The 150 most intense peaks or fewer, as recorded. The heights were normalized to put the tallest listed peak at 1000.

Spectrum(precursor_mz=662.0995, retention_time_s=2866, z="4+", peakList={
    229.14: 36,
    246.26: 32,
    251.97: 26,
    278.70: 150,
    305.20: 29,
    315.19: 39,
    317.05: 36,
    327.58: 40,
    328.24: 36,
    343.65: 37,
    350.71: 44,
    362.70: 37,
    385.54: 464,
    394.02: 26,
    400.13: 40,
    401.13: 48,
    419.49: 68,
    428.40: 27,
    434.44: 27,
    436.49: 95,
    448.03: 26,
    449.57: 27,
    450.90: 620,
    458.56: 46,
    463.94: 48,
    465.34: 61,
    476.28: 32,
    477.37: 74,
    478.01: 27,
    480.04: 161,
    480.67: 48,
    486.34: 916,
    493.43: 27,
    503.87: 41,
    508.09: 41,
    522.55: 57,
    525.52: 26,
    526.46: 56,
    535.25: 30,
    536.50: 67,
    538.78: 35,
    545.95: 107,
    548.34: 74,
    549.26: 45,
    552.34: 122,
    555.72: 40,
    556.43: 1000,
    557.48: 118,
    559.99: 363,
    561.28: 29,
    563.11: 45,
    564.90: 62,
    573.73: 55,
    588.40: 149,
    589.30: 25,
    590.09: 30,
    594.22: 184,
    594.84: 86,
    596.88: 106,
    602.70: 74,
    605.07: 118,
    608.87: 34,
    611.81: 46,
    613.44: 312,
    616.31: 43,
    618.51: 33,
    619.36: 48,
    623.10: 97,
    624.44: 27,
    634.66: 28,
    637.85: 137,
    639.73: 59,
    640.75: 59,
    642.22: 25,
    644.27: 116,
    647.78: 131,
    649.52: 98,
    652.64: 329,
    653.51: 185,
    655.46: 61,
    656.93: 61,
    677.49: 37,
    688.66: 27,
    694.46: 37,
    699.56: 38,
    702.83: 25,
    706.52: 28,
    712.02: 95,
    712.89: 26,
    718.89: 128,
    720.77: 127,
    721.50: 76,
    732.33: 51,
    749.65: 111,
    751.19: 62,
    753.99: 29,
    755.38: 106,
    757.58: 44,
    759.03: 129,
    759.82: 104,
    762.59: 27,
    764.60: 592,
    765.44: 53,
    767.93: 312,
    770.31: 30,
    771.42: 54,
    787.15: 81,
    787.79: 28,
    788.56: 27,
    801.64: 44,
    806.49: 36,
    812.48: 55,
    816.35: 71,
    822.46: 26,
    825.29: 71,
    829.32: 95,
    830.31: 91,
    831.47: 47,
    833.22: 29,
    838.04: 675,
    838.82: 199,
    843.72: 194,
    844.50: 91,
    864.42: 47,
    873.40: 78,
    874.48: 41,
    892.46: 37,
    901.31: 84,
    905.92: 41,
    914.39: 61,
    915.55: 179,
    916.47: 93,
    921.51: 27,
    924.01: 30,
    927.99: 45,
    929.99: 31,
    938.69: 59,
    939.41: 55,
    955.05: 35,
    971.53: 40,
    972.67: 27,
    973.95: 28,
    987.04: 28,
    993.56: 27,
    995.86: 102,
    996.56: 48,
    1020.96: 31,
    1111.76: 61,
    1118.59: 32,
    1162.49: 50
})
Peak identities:
mz,ion
278.70,b3 2+
385.54,b5 2+
450.90,b6 2+
486.34,b7 2+
556.43,b3
557.48,b3 iso1
559.99,b8 2+
588.40,y2
589.30,y2 iso1
613.44,y8 2+
655.46,b4
712.02,y10-H2O 2+
720.77,y10 2+
759.03,b12-H2O 2+
764.60,y11 2+
767.93,b12 2+
838.04,y12 2+
971.53,b7
972.67,b7 iso1
995.86,y15 2+
1111.76,y7
1118.59,b8
Peptide call: [+304.2071]-GGHVNMAFSQSNPPSELHK[+304.2071]
ID confidence: near certain
PTMs: a TMTpro tag on the N-terminus and a TMTpro tag on K19; Intensity explained: 45%; Cleavages seen: 10 of 18; Termini: one end was not made by the enzyme

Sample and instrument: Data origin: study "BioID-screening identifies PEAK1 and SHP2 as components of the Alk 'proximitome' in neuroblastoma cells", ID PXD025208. The material is from Homo sapiens. Sample conditions: strain: neuroblastoma cell line expressing inducible ALK-BirA*; material: cells; extract: streptavidin pull-down of biotinylated proteins. Digestion of the proteins employed trypsin. Precursors were fragmented using CID; instrument: Orbitrap Fusion Lumos. Fragment tolerance: 0.5 m/z.